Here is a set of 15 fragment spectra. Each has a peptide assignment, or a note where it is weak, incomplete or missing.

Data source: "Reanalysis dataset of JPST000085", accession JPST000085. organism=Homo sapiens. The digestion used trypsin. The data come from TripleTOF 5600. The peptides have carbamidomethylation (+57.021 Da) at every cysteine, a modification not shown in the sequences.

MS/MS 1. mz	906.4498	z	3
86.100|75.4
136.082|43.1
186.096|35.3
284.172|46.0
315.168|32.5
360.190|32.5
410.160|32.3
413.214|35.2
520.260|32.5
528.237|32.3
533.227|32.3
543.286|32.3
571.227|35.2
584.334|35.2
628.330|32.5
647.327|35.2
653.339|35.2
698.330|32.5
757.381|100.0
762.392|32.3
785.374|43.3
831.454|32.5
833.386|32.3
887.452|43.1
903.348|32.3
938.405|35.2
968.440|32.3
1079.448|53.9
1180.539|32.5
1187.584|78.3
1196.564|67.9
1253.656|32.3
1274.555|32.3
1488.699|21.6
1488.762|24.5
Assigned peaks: -
Top hit: no peptide assigned
Observed mass: 2716.328 Da

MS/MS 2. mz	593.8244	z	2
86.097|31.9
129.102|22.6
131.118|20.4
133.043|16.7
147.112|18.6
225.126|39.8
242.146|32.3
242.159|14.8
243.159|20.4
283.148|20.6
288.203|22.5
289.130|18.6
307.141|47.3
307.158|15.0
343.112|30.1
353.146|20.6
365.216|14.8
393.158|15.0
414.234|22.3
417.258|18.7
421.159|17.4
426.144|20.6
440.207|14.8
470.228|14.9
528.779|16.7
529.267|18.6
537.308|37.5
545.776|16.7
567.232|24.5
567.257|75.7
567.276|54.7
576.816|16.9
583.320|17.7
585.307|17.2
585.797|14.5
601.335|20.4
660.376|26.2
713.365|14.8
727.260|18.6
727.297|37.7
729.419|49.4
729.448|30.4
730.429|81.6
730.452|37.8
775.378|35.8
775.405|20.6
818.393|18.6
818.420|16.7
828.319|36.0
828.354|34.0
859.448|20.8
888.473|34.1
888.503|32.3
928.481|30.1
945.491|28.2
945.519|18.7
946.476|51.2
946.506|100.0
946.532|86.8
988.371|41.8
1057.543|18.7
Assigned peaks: -
Top hit: unassigned
Observed mass: 1185.634 Da

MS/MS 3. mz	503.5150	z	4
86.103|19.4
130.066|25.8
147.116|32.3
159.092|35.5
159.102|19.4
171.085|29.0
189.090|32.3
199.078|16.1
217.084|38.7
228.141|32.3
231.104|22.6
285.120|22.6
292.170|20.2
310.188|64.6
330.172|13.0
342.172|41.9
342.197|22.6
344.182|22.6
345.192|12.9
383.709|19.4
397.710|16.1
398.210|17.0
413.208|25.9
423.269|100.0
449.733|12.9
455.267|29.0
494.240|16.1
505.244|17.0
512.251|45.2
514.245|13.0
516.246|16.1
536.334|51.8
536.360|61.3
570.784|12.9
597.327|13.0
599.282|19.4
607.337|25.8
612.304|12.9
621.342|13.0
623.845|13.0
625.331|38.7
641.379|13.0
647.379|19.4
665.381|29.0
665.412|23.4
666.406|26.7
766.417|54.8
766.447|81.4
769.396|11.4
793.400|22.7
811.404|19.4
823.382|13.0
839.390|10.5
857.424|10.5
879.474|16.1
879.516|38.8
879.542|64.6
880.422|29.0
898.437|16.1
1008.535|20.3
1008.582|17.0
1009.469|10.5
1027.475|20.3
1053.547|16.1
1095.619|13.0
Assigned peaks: -
Top hit: unidentified
Observed mass: 2010.031 Da

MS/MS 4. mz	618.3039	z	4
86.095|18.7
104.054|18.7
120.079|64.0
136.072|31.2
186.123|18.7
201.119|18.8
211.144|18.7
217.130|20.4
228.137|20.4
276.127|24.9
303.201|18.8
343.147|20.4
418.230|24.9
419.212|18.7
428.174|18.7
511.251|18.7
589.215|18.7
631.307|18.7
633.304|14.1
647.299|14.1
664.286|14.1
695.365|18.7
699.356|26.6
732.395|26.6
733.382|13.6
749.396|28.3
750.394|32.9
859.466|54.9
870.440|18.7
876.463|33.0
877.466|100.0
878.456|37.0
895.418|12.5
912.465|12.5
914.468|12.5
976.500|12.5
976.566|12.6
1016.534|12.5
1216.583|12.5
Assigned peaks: -
Top hit: no reliable match
Observed mass: 2469.186 Da

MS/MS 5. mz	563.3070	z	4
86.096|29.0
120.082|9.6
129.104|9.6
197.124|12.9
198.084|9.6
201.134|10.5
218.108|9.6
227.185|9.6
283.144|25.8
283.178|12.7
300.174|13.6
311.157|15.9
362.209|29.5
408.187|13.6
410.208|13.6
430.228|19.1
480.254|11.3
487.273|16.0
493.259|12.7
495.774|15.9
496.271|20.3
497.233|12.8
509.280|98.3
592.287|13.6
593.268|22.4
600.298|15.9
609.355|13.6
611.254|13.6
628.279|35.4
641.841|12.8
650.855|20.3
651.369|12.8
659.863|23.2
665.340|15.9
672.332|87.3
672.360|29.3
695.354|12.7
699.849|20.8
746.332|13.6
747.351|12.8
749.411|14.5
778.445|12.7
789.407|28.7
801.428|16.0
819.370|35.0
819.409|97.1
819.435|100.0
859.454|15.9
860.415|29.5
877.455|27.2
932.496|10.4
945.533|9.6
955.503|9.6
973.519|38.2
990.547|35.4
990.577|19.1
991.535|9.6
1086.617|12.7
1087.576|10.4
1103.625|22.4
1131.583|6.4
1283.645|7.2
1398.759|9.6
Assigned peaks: y4 (509.28); y6 (819.41); y5 (672.33); b10-NH3 (973.52); b10 (990.55); y3 (362.21); immonium L/I (86.10); b8-NH3 (789.41); b9 (877.46); b13^2 (659.86); b11 (1103.63); b6-NH3 (593.27); b13-H2O^2 (650.86); b9-H2O^2 (430.23); b10^2 (495.77); b9-H2O (859.45); y6^2 (410.21); b6-H2O (592.29); b11-NH3 (1086.62); y7 (932.50); immonium F (120.08); y1-H2O (129.10)
Top hit: QLGSHSPVALLNTLFYFNTK (confidence 90%)
Monoisotopic mass: 2249.1845 Da; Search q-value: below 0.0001; Observed mass: 2249.199 Da

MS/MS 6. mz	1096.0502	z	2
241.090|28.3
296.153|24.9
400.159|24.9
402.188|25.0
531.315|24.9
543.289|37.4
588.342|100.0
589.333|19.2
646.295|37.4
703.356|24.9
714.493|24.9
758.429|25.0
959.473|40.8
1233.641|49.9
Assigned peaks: y6 (588.34); y12 (1233.64); y8 (758.43); y5 (531.32)
Top hit: [Gln->pyro-Glu]-QLAQFCNITTCLAVGGLDVK (confidence 60%)
Observed mass: 2190.086 Da

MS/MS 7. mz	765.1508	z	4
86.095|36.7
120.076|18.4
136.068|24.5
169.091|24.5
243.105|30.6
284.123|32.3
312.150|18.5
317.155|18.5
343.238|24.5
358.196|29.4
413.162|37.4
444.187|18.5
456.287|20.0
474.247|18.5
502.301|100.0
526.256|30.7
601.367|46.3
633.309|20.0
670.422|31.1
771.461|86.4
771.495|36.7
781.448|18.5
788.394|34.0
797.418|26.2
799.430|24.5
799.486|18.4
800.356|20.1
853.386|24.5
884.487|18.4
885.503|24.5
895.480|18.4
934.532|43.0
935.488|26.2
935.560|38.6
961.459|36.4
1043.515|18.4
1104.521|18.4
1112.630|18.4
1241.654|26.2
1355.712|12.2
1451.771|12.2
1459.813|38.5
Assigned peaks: y5 (502.30); y8 (771.46); y6 (601.37); y9 (934.53); immonium L/I (86.10); internal PAD (284.12); b6 (670.42); internal PADEL (526.26); b4 (456.29); b7-H2O (781.45); b13 (1451.77)
Top hit: KLDVTIEPSEEPLFPADELYGIVGANLK (confidence 90%)
Monoisotopic mass: 3056.5958 Da; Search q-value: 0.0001; Observed mass: 3056.574 Da

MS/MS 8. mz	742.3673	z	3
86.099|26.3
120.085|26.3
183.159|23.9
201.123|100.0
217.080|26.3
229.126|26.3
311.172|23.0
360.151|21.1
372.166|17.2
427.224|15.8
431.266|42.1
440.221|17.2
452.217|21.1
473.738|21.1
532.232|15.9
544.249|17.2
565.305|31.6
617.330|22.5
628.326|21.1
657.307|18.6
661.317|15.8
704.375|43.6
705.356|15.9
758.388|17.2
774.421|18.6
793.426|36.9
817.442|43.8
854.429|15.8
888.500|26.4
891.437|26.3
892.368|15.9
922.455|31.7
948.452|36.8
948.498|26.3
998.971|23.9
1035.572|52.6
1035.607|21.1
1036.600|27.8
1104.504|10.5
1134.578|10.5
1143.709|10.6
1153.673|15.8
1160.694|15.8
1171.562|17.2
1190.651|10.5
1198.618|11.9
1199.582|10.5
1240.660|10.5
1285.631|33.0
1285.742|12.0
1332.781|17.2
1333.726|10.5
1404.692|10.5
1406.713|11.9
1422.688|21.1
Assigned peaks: a2 (201.12); y6 (793.43); y15^2 (948.45); y10 (1285.63); y7 (922.46); y4 (565.31); immonium L/I (86.10); y14-NH3^2 (891.44); y16^2 (998.97); y3 (452.22); y11 (1422.69); internal FHS (372.17); b4 (427.22); y9 (1198.62); y11-H2O (1404.69)
Top hit: DITPQTFHSYLEDIINYR (confidence 99%)
Monoisotopic mass: 2224.0800 Da; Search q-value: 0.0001; Observed mass: 2224.080 Da

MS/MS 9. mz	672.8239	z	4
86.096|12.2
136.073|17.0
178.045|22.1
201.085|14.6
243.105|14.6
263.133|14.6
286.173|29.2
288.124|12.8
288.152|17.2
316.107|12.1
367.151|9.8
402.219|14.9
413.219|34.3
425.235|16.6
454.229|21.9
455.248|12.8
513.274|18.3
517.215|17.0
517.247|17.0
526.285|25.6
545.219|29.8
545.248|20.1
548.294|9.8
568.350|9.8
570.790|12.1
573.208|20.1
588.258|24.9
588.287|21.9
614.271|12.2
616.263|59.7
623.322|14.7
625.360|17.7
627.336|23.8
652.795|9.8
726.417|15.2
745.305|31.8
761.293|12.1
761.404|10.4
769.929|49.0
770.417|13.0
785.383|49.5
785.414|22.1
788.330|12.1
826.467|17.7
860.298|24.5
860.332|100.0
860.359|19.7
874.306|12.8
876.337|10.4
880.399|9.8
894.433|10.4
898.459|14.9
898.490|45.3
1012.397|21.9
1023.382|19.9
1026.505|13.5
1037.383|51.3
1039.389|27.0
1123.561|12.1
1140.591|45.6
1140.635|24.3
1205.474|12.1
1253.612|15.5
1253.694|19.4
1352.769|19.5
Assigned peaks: -
Top hit: unknown
Observed mass: 2687.266 Da

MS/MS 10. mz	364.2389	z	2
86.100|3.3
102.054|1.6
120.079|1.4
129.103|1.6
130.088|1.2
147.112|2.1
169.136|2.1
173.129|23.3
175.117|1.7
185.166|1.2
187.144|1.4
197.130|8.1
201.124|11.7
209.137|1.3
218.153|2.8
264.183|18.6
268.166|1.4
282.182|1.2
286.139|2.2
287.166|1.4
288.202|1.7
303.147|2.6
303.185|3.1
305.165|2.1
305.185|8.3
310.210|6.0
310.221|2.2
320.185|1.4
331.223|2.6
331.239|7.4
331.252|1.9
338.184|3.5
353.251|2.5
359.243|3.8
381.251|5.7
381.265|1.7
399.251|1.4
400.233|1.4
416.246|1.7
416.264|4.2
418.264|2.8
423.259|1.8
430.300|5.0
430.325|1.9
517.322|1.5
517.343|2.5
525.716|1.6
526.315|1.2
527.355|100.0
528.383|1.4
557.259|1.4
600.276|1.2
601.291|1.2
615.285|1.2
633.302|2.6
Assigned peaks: y5 (527.36); a2 (173.13); y5^2 (264.18); b2 (201.12); internal PV (197.13); y3 (331.24); internal PVLA (381.25); y4 (430.30); y2 (218.15); y1 (147.11); internal PV-CO (169.14); y1-H2O (129.10); y1-NH3 (130.09)
Top hit: SIPVLAK (confidence 40%); alternatively SLPVLAK (confidence 40%)
The sequence fits with Ile and with Leu.
Observed mass: 726.463 Da

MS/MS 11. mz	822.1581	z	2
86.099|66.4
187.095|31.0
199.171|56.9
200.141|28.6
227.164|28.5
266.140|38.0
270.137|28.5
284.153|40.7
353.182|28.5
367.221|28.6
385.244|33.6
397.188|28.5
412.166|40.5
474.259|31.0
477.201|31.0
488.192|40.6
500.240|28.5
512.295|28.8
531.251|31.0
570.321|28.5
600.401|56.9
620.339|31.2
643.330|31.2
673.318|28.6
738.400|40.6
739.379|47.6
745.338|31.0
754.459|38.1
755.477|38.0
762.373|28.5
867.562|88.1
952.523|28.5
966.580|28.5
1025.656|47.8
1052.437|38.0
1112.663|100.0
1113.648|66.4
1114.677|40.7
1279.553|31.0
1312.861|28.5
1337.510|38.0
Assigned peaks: -
Top hit: unknown
Observed mass: 1642.302 Da

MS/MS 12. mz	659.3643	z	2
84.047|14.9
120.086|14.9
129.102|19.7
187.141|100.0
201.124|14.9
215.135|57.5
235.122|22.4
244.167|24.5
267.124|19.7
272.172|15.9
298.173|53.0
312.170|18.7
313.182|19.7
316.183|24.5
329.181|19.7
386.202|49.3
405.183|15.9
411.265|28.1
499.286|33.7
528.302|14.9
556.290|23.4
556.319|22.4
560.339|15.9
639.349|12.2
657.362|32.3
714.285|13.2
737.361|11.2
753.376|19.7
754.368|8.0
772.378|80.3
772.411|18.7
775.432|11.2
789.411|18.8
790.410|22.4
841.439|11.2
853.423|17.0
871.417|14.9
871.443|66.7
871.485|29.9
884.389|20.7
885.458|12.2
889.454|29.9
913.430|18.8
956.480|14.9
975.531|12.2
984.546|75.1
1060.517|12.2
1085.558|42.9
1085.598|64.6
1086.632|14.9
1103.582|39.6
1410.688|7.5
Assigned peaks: -
Top hit: no peptide assigned
Observed mass: 1316.714 Da

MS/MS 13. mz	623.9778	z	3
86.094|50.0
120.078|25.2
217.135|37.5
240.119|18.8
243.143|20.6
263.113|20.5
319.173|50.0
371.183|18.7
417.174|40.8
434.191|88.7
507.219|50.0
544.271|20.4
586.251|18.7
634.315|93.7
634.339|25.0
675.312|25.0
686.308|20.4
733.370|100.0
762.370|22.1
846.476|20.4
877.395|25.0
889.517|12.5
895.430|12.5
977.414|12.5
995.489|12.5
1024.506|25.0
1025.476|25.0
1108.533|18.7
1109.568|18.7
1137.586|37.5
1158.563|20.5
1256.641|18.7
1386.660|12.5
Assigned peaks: -
Top hit: unidentified
Observed mass: 1868.912 Da

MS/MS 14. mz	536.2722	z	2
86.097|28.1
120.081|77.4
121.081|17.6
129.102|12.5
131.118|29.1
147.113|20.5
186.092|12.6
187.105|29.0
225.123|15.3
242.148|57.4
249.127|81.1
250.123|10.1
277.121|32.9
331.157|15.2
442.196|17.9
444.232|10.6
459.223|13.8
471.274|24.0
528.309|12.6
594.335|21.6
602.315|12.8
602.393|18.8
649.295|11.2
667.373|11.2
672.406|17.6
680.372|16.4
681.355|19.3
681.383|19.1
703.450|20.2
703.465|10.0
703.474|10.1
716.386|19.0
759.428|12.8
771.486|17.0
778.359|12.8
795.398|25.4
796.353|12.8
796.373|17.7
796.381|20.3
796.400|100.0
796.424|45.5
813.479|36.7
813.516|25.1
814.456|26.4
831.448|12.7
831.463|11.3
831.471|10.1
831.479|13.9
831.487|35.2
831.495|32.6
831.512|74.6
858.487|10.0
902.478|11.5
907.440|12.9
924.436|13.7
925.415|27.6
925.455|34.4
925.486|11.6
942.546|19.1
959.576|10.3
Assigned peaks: -
Top hit: no reliable match
Observed mass: 1070.530 Da

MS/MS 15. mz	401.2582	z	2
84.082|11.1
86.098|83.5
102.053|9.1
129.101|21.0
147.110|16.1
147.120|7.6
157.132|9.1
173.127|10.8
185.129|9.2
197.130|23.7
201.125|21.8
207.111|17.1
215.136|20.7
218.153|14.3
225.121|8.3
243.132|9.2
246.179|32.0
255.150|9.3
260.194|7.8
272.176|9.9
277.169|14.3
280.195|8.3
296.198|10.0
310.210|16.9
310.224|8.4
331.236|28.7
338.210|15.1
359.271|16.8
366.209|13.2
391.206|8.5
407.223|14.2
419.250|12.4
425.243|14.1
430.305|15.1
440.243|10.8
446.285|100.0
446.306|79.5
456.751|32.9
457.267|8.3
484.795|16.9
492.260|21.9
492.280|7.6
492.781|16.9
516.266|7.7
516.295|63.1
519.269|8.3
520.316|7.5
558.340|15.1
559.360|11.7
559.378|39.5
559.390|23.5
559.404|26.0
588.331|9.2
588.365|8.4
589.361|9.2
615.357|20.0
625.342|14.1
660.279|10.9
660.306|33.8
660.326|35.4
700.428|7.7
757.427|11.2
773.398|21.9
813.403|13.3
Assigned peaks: immonium L/I (86.10); y4 (446.31); y5 (559.38); y2 (246.18); y1-H2O (129.10); a2 (215.14); y3 (359.27); b3-H2O (338.21); b4-H2O (425.24); b2 (243.13); a1 (102.05); b2-H2O (225.12); y5^2 (280.20)
Top hit: ELISLVK (confidence 40%)
Observed mass: 800.502 Da